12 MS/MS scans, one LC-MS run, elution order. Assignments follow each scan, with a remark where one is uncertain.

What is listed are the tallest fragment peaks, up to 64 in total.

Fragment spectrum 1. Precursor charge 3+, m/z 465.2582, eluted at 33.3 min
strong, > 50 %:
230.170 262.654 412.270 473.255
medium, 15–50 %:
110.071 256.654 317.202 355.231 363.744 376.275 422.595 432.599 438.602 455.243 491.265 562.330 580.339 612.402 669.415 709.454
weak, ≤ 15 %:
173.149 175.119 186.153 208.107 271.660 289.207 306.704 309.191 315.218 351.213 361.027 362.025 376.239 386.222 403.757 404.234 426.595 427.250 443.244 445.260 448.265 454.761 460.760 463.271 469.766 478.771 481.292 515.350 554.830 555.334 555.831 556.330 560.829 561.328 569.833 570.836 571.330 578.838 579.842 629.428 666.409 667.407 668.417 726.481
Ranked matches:
#1 [+229.1629]-SSS[+79.9663]PPPRK[+229.1629] (probable, 95%)
Ion assignments: 376.275 = y1, 629.428 = y3, 315.218 = y3++, 726.481 = y4, 363.744 = y4++, 412.270 = y5++, 317.202 = b1, 404.234 = b2, 515.350 = y2-NH3, 612.402 = y3-NH3, 306.704 = y3-NH3++, 709.454 = y4-NH3, 355.231 = y4-NH3++, 403.757 = y5-NH3++, 386.222 = b2-H2O, 473.255 = b3-H3PO4, 460.760 = b7-H3PO4++, 289.207 = a1, 376.239 = a2, 432.599 = prec-H3PO4+++, 351.213 = PPR internal, 448.265 = PPPR internal, 230.170 = cleaved tag

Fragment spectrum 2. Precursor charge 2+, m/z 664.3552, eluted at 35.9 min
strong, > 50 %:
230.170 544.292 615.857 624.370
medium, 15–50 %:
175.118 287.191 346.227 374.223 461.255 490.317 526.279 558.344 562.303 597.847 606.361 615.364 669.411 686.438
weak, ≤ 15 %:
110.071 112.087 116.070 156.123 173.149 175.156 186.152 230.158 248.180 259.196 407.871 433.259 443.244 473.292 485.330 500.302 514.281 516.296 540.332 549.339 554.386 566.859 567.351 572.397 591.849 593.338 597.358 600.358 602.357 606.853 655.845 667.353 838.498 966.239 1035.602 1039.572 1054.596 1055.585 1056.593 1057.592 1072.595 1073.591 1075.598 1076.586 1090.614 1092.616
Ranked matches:
#1 [+229.1629]-GSST[+79.9663]PVK[+229.1629]N (confident, 98%)
Ion assignments: 490.317 = y2, 686.438 = y4, 287.191 = b1, 374.223 = b2, 461.255 = b3, 473.292 = y2-NH3, 669.411 = y4-NH3, 443.244 = b3-H2O, 544.292 = b4-H3PO4, 549.339 = b7-H3PO4++, 259.196 = a1, 346.227 = a2, 433.259 = a3, 615.364 = prec-H3PO4++, 655.845 = prec-NH3++, 554.386 = PVK[+229.1629] internal, 230.170 = cleaved tag

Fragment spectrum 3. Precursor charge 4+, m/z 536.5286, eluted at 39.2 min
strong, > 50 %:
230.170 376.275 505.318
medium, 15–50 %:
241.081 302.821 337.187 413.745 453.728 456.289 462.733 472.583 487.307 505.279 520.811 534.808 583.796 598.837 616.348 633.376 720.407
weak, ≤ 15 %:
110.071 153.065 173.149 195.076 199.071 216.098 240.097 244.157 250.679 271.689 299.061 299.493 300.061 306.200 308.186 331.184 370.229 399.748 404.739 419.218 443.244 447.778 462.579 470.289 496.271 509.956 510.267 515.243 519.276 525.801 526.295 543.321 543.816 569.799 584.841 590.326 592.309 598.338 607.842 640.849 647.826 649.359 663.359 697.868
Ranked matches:
#1 [+229.1629]-RRS[+79.9663]QSIEQESQEK[+229.1629] (confident, 99%)
Ion assignments: 376.275 = y1, 505.318 = y2, 633.376 = y3, 720.407 = y4, 271.689 = b2++, 419.218 = b4++, 462.733 = b5++, 519.276 = b6++, 583.796 = b7++, 647.826 = b8++, 487.307 = y2-H2O, 244.157 = y2-H2O++, 616.348 = y3-NH3, 308.186 = y3-H2O++, 306.200 = b3-H3PO4++, 370.229 = b4-H3PO4++, 413.745 = b5-H3PO4++, 453.728 = b5-H2O++, 470.289 = b6-H3PO4++, 510.267 = b6-H2O++, 534.808 = b7-H3PO4++, 598.837 = b8-H3PO4++, 663.359 = b9-H3PO4++, 216.098 = QS internal, 230.170 = cleaved tag

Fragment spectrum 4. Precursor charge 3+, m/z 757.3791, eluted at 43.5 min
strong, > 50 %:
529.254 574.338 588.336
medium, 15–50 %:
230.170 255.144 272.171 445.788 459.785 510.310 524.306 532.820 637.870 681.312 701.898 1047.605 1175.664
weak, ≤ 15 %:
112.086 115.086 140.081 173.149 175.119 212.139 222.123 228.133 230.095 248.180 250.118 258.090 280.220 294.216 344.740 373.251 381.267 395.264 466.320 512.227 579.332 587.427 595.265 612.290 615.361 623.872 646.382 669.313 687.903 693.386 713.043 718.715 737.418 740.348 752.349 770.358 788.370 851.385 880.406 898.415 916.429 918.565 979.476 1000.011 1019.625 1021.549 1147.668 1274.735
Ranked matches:
#1 [+229.1629]-K[+229.1629]TTEEQVQAST[+79.9663]PC[+57.0215]PR (probable, 95%)
Ion assignments: 175.119 = y1, 272.171 = y2, 529.254 = y4, 587.427 = b1, 294.216 = b1++, 344.740 = b2++, 395.264 = b3++, 918.565 = b4, 459.785 = b4++, 1047.605 = b5, 524.306 = b5++, 1175.664 = b6, 588.336 = b6++, 1274.735 = b7, 637.870 = b7++, 701.898 = b8++, 737.418 = b9++, 255.144 = y2-NH3, 512.227 = y4-NH3, 612.290 = y5-H3PO4, 770.358 = y7-H3PO4, 898.415 = y8-H3PO4, 579.332 = b6-H2O++, 693.386 = b8-NH3++, 1147.668 = a6, 228.133 = QV internal, 230.095 = PC[+57.0215]-CO internal, 258.090 = PC[+57.0215] internal, 112.086 = imm R-NH3, 230.170 = cleaved tag

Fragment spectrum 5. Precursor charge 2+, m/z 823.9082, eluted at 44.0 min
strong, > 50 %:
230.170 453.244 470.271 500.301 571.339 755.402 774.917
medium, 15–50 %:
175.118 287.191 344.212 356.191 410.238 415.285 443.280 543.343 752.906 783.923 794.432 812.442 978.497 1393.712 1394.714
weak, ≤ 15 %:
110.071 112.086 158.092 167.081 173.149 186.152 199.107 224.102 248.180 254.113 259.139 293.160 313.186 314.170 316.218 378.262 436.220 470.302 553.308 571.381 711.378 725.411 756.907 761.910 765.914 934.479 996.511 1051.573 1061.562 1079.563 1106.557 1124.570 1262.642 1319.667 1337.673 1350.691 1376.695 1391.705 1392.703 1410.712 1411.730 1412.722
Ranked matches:
#1 [+229.1629]-GGVGAPGS[+79.9663]PSTPPTR (possible, 60%)
#2 [+229.1629]-GGVGAPGSPST[+79.9663]PPTR (unlikely, 35%)
Ion assignments for the leading candidate: 175.118 = y1, 470.271 = y4, 755.402 = y7, 287.191 = b1, 344.212 = b2, 443.280 = b3, 500.301 = b4, 571.339 = b5, 725.411 = b7, 158.092 = y1-NH3, 259.139 = y2-NH3, 356.191 = y3-NH3, 453.244 = y4-NH3, 553.308 = y5-H2O, 978.497 = y10-H3PO4, 1106.557 = y12-H3PO4, 1262.642 = y14-H3PO4, 794.432 = b8-H3PO4, 1079.563 = b11-H3PO4, 316.218 = a2, 415.285 = a3, 543.343 = a5, 774.917 = prec-H3PO4++, 199.107 = TP internal, 112.086 = imm R-NH3, 230.170 = cleaved tag

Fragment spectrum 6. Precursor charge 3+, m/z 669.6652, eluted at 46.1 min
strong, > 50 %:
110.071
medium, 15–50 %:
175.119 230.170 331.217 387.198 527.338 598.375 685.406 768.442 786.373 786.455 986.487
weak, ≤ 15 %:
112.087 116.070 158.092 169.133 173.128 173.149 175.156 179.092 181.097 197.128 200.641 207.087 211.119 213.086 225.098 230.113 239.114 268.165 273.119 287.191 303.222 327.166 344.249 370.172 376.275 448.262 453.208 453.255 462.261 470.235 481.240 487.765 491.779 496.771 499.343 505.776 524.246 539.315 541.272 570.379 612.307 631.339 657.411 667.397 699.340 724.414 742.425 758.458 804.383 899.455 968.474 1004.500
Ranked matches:
#1 [+229.1629]-TPVASTHSISSAAT[+79.9663]PDR (confident, 99%)
Ion assignments: 175.119 = y1, 387.198 = y3, 331.217 = b1, 527.338 = b3, 598.375 = b4, 685.406 = b5, 786.455 = b6, 462.261 = b7++, 505.776 = b8++, 158.092 = y1-NH3, 273.119 = y2-NH3, 370.172 = y3-NH3, 470.235 = y4-H3PO4, 541.272 = y5-H3PO4, 612.307 = y6-H3PO4, 699.340 = y7-H3PO4, 786.373 = y8-H3PO4, 899.455 = y9-H3PO4, 986.487 = y10-H3PO4, 667.397 = b5-H2O, 768.442 = b6-H2O, 453.255 = b7-H2O++, 496.771 = b8-H2O++, 303.222 = a1, 499.343 = a3, 570.379 = a4, 657.411 = a5, 758.458 = a6, 169.133 = PV-CO internal, 197.128 = PV internal, 207.087 = HS-H2O internal, 211.119 = TH-CO internal, 213.086 = PD internal, 225.098 = HS internal, 230.113 = SAA internal, 239.114 = TH internal, 268.165 = PVA internal, 110.071 = imm H, 112.087 = imm R-NH3, 230.170 = cleaved tag

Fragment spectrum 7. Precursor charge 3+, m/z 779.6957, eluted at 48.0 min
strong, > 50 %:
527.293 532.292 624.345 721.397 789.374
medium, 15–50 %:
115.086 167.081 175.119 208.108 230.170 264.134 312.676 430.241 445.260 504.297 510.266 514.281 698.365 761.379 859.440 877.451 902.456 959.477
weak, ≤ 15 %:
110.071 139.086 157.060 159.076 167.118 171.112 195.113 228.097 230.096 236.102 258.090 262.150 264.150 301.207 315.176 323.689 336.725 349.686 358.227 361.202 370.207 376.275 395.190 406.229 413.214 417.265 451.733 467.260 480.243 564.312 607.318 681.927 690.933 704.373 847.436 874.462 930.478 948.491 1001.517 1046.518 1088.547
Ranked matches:
#1 [+229.1629]-AGSSPC[+57.0215]LGSSSAASS[+79.9663]PPPPASR (likely, 80%)
#2 [+229.1629]-AGSSPC[+57.0215]LGSSSAAS[+79.9663]SPPPPASR (unlikely, 15%)
Ion assignments for the leading candidate: 175.119 = y1, 262.150 = y2, 430.241 = y4, 527.293 = y5, 264.150 = y5++, 624.345 = y6, 312.676 = y6++, 721.397 = y7, 361.202 = y7++, 301.207 = b1, 358.227 = b2, 445.260 = b3, 532.292 = b4, 789.374 = b6, 902.456 = b7, 959.477 = b8, 1046.518 = b9, 315.176 = y3-H2O, 413.214 = y4-NH3, 510.266 = y5-NH3, 607.318 = y6-NH3, 704.373 = y7-NH3, 877.451 = y9-H3PO4, 948.491 = y10-H3PO4, 514.281 = b4-H2O, 417.265 = a3, 504.297 = a4, 761.379 = a6, 874.462 = a7, 159.076 = SA internal, 167.118 = PP-CO internal, 171.112 = LG internal, 195.113 = PP internal, 230.096 = PC[+57.0215]-CO internal, 258.090 = PC[+57.0215] internal, 230.170 = cleaved tag

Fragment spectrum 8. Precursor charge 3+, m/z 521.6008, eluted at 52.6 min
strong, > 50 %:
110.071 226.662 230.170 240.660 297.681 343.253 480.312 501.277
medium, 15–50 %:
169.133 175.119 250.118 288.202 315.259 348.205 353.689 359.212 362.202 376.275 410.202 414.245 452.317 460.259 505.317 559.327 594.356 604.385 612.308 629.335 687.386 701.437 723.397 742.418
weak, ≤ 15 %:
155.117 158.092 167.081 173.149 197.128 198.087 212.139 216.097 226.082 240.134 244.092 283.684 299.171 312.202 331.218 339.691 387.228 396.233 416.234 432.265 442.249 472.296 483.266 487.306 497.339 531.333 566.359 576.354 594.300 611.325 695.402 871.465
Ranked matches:
#1 [+229.1629]-LHNELQSGS[+79.9663]LR (probable, 90%)
#2 [+229.1629]-LHNELQS[+79.9663]GSLR (unlikely, 10%)
Ion assignments for the leading candidate: 175.119 = y1, 288.202 = y2, 343.253 = b1, 480.312 = b2, 240.660 = b2++, 594.356 = b3, 297.681 = b3++, 723.397 = b4, 362.202 = b4++, 158.092 = y1-NH3, 414.245 = y4-H3PO4, 501.277 = y5-H3PO4, 629.335 = y6-H3PO4, 742.418 = y7-H3PO4, 871.465 = y8-H3PO4, 353.689 = b4-NH3++, 315.259 = a1, 452.317 = a2, 566.359 = a3, 695.402 = a4, 198.087 = QS-H2O internal, 216.097 = QS internal, 226.082 = NE-H2O internal, 244.092 = NE internal, 110.071 = imm H, 230.170 = cleaved tag

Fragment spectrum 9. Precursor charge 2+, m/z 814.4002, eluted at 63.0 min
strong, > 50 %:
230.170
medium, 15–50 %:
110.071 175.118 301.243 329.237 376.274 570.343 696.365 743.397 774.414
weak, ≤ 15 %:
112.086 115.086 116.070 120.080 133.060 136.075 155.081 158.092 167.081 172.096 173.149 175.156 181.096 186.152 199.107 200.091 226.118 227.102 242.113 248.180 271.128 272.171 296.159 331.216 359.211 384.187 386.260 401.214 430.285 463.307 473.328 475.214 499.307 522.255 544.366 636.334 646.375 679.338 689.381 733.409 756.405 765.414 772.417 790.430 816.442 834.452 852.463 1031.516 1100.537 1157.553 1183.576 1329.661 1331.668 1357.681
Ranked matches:
#1 [+229.1629]-VTS[+79.9663]FSTPPTPER (probable, 95%)
Ion assignments: 175.118 = y1, 401.214 = y3, 696.365 = y6, 1031.516 = y9, 329.237 = b1, 430.285 = b2, 158.092 = y1-NH3, 384.187 = y3-NH3, 679.338 = y6-NH3, 1100.537 = y10-H3PO4, 499.307 = b3-H3PO4, 646.375 = b4-H3PO4, 733.409 = b5-H3PO4, 834.452 = b6-H3PO4, 301.243 = a1, 765.414 = prec-H3PO4++, 296.159 = TPP internal, 522.255 = PPTPE internal, 112.086 = imm R-NH3, 120.080 = imm F, 230.170 = cleaved tag

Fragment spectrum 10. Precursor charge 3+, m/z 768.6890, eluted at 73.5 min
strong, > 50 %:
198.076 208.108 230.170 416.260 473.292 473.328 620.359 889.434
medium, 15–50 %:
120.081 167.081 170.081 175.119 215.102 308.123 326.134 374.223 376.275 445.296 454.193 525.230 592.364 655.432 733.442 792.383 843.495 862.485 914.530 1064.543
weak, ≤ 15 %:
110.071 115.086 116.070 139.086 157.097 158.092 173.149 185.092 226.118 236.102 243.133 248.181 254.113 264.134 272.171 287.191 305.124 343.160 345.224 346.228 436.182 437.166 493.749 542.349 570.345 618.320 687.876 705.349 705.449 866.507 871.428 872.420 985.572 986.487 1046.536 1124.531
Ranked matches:
#1 [+229.1629]-GSVFLESDSS[+79.9663]PPSSSDAGLR (probable, 90%)
#2 [+229.1629]-GSVFLESDS[+79.9663]SPPSSSDAGLR (unlikely, 10%)
Ion assignments for the leading candidate: 175.119 = y1, 345.224 = y3, 416.260 = y4, 618.320 = y6, 705.349 = y7, 792.383 = y8, 889.434 = y9, 986.487 = y10, 493.749 = y10++, 287.191 = b1, 374.223 = b2, 473.292 = b3, 620.359 = b4, 733.442 = b5, 862.485 = b6, 1064.543 = b8, 158.092 = y1-NH3, 871.428 = y9-H2O, 1046.536 = b8-H2O, 346.228 = a2, 445.296 = a3, 592.364 = a4, 705.449 = a5, 157.097 = PS-CO internal, 167.081 = PS-H2O internal, 185.092 = PS internal, 243.133 = LE internal, 120.081 = imm F, 230.170 = cleaved tag

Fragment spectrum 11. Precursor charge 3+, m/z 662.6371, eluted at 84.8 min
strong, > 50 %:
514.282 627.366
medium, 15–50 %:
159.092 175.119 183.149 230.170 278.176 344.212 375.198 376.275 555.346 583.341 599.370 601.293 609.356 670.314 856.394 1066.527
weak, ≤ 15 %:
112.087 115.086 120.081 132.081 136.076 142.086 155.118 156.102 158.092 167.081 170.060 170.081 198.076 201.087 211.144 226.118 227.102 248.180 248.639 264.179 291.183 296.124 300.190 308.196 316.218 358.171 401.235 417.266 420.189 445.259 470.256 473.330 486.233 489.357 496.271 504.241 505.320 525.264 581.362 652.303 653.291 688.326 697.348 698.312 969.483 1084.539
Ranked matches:
#1 [+229.1629]-NTS[+79.9663]LPPLWS[+79.9663]PEAER (confident, 98%)
Ion assignments: 175.119 = y1, 375.198 = y3, 504.241 = y4, 601.293 = y5, 344.212 = b1, 445.259 = b2, 158.092 = y1-NH3, 358.171 = y3-NH3, 486.233 = y4-H2O, 670.314 = y6-H3PO4, 856.394 = y7-H3PO4, 969.483 = y8-H3PO4, 1066.527 = y9-H3PO4, 514.282 = b3-H3PO4, 627.366 = b4-H3PO4, 316.218 = a1, 417.266 = a2, 183.149 = LP-CO internal, 201.087 = EA internal, 211.144 = LP internal, 227.102 = PE internal, 308.196 = LPP internal, 112.087 = imm R-NH3, 159.092 = imm W, 230.170 = cleaved tag

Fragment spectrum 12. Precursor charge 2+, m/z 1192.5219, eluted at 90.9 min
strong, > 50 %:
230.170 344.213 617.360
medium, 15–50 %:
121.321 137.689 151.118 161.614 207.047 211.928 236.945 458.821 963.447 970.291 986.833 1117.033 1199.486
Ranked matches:
#1 [+229.1629]-NFS[+79.9663]C[+57.0215]GSVEFDEADLESLR (unlikely, 30%)
#2 [+229.1629]-NFSC[+57.0215]GS[+79.9663]VEFDEADLESLR (unlikely, 25%)
Ion assignments for the leading candidate: 617.360 = y5, 344.213 = b1, 963.447 = b7-H3PO4, 230.170 = cleaved tag

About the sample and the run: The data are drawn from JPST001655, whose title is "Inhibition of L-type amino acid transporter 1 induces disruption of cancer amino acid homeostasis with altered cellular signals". The sample derives from Homo sapiens. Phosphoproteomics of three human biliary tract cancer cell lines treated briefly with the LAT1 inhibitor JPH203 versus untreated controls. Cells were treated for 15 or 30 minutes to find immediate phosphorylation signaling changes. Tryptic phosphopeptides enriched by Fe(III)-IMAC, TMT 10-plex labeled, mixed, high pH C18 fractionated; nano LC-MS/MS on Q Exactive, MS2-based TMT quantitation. The proteins were cleaved with trypsin. The spectra were recorded on Q Exactive.